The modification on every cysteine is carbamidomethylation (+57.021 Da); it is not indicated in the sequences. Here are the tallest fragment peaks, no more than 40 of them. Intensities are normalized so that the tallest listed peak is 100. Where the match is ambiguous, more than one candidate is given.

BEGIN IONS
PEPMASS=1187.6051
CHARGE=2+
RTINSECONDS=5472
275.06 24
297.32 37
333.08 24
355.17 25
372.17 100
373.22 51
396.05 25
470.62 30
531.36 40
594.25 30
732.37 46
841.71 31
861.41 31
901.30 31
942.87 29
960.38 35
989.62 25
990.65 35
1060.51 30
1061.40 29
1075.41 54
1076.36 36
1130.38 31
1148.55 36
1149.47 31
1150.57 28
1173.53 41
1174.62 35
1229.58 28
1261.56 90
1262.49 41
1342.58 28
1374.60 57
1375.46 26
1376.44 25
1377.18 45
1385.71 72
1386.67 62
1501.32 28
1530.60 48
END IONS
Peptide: NVTVSEVDGVLSVDVEGLQGETK
ID confidence: 90%
Precursor error: +1.9 ppm | Share of listed intensity explained: 35% | Precursor neutral mass: 2373.196 Da | Residues whose order the peaks leave open: V2-D8, S12-V13, G17-K23
Identified fragments: b4-H2O = 396.05; y7 = 732.37; y8 = 861.41; b9 = 901.30; y9 = 960.38; y10 = 1075.41; y10 isotope = 1076.36; y22++ = 1130.38; y12 = 1261.56; y12 isotope = 1262.49; y13 = 1374.60; y13 isotope = 1375.46; y15 = 1530.60

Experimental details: The sample originates from Filifactor alocis. Conditions of this sample: material: cells; medium: fastidious anaerobe agar; time: 3 days; extract: tryptic digest (PreOmics iST). The protease used was trypsin. Mass spectrometer: Orbitrap Fusion. Fragmentation method: HCD. MS2 resolution: low (0.5 m/z tolerance).